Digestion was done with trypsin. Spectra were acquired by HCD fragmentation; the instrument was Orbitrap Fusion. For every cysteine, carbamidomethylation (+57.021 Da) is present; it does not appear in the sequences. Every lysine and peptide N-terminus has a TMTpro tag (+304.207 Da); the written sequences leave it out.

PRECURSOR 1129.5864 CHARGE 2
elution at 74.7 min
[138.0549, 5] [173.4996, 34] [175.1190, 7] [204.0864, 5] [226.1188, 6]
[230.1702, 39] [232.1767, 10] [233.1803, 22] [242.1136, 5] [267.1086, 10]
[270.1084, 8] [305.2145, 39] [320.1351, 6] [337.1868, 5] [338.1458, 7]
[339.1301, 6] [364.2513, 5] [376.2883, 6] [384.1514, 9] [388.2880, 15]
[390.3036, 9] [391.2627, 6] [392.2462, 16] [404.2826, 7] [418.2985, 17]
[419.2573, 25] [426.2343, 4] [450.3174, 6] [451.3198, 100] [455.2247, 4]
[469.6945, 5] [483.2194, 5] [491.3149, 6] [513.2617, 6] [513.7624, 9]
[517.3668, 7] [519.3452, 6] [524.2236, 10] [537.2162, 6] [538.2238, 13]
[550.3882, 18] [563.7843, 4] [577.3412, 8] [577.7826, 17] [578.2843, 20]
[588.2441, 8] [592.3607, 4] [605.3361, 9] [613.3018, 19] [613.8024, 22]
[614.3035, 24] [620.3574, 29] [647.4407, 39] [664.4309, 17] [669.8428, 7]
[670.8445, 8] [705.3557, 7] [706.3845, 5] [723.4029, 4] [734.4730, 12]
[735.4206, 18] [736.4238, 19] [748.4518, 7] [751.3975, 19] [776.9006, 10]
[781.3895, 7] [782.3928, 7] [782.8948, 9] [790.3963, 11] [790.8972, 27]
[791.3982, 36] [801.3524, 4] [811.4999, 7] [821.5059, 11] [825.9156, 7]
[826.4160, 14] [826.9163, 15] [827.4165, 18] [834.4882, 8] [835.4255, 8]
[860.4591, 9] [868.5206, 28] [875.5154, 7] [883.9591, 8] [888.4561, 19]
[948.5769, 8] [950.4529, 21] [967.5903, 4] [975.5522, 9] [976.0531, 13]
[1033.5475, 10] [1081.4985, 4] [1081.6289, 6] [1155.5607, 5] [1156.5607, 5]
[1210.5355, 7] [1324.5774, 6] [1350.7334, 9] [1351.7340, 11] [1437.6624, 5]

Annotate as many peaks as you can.
305.2145 (intact tag) | 391.2627 (a1) | 419.2573 (b1) | 451.3198 (y1) | 550.3882 (y2) | 577.3412 (a2) | 605.3361 (b2) | 647.4407 (y3) | 706.3845 (b3) | 734.4730 (y4) | 776.9006 (y12++) | 821.5059 (y5) | 827.4165 (y13++) | 835.4255 (b4) | 950.4529 (b5) | 1081.4985 (b6) | 1210.5355 (b7) | 1324.5774 (b9) | 1437.6624 (b10)

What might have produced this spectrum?
NWTEDMEGGISSPVK (confident)